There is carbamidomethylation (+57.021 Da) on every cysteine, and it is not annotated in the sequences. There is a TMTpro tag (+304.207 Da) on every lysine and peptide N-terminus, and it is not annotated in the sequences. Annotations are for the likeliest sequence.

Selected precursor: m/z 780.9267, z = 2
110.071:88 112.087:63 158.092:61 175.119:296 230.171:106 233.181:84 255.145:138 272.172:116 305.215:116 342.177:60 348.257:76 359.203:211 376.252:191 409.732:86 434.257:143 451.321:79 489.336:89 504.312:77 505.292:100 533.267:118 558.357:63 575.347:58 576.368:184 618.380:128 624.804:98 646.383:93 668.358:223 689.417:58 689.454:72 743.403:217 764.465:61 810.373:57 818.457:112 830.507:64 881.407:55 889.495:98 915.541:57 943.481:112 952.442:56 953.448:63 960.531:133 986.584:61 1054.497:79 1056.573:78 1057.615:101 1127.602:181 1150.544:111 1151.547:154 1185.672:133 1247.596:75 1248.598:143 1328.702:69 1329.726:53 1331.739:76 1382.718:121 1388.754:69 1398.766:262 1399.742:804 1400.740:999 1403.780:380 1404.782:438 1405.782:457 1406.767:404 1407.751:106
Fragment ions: 175.119 -> y_1, 272.172 -> y_2, 359.203 -> y_3, 743.403 -> y_7, 943.481 -> y_9, 1056.573 -> y_10, 1127.602 -> y_11, 434.257 -> b_1, 505.292 -> b_2, 618.380 -> b_3, 689.417 -> b_4, 818.457 -> b_5, 889.495 -> b_6, 960.531 -> b_7, 158.092 -> y_1-NH3, 255.145 -> y_2-NH3, 342.177 -> y_3-NH3, 112.087 -> imm R-NH3, 305.215 -> cleaved tag
Putative peptide: EALAEAALESPR
Match probability: 90%
Runners-up: nothing close
Mods: only the fixed ones; Elemental formula: C61[13C]7H114N16[15N]2O23; Theoretical neutral mass: 1559.8480 Da; Backbone bonds with an ion: 10 of 11; Species: Homo sapiens; Observed mass: 1559.839 Da; Residues whose order the peaks leave open: L8-E9

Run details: Sample organism: Homo sapiens. Recorded for this sample: material: cells. For digestion, trypsin was used. Fragmentation was carried out by HCD.